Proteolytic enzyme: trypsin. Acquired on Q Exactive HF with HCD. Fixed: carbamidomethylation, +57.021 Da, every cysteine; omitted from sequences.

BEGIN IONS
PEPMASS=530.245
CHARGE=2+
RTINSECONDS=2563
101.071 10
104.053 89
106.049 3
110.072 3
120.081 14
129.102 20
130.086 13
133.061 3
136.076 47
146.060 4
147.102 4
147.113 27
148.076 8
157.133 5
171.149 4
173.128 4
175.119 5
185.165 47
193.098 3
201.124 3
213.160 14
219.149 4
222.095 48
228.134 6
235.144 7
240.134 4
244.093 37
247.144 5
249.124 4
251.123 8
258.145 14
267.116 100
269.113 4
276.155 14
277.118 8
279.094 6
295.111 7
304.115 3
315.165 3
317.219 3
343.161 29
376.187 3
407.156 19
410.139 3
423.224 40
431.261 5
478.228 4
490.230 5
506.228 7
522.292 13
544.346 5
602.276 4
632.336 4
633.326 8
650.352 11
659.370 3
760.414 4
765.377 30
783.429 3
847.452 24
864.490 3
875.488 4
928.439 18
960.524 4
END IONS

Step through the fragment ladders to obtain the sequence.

The uncharged mass of the precursor at m/z 530.245 (2+) is 1058.475 Da.

Reading from the C-terminal end, the y series starts at water plus a proton (19.018):
y1 147.113: +128.095 = K
y2 276.155: +129.042 = E
y3 423.224: +147.069 = F
y4 522.292: +99.068 = V
y5 650.352: +128.060 = Q
y6 765.377: +115.025 = D
y7 928.439: +163.062 = Y
From the final y ion to the full peptide (MH+): 131.04 = M

Reading the b ions from the N-terminus, with a proton (1.007) as the start:
b2 295.111: +294.104 = a gap, perhaps F + M(+15.99), or M + Y
b3 410.139: +115.028 = D

Record: peptide MYDQVFEK, matched; mass 1058.474 Da, calculated.

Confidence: 0.99
Peaks accounted for:
m/z 101.07: imm Q
m/z 104.05: imm M
m/z 120.08: imm F
m/z 129.10: y1-H2O
m/z 130.09: y1-NH3
m/z 136.08: imm Y
m/z 147.11: y1
m/z 219.15: VF-CO internal
m/z 228.13: QV internal
m/z 244.09: DQ internal
m/z 247.14: VF internal
m/z 249.12: FE-CO internal
m/z 258.15: y2-H2O
m/z 267.12: a2
m/z 276.16: y2
m/z 277.12: FE internal
m/z 295.11: b2
m/z 343.16: DQV internal
m/z 376.19: VFE internal
m/z 407.16: YDQ internal
m/z 410.14: b3
m/z 423.22: y3
m/z 490.23: DQVF internal
m/z 522.29: y4
m/z 632.34: y5-H2O
m/z 633.33: y5-NH3
m/z 650.35: y5
m/z 765.38: y6
m/z 928.44: y7